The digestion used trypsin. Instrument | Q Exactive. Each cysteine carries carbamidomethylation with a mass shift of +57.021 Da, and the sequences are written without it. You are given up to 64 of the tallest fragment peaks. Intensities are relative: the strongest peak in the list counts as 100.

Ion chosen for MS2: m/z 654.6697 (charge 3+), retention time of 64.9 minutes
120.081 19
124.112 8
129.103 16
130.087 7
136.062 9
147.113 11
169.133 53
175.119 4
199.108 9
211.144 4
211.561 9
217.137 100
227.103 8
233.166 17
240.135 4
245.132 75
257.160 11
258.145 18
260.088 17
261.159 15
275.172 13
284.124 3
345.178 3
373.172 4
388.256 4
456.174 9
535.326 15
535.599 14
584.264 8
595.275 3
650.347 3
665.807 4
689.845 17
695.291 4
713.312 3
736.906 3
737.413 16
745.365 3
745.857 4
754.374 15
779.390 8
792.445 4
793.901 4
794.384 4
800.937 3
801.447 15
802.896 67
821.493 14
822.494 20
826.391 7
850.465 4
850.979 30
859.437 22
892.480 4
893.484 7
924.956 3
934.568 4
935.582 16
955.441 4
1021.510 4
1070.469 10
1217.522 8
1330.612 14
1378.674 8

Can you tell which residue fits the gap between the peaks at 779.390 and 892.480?
The two peaks differ by 113.090; this matches leucine or isoleucine (L/I), residue mass 113.084.

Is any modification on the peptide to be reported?
No, none.

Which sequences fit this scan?
IMLPEGGDKELEDFLQK
Confidence: very high, 99%
Close rivals: -

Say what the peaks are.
{"147.11": "y1", "275.17": "y2", "388.26": "y3", "535.33": "y4", "650.35": "y5", "779.39": "y6", "892.48": "y7", "1021.51": "y8", "1378.67": "y12", "689.85": "y12++", "754.37": "y13++", "802.90": "y14++", "535.60": "y14+++", "859.44": "y15++", "924.96": "y16++", "245.13": "b2", "129.10": "y1-H2O", "130.09": "y1-NH3", "257.16": "y2-H2O", "258.15": "y2-NH3", "745.37": "y13-H2O++", "745.86": "y13-NH3++", "794.38": "y14-NH3++", "217.14": "a2", "199.11": "int. PE-CO", "211.14": "int. LP", "227.10": "int. PE", "233.17": "int. FL-CO", "261.16": "int. FL", "284.12": "int. PEG", "373.17": "int. DKE", "456.17": "int. PEGGD", "584.26": "int. PEGGDK", "120.08": "imm. F"}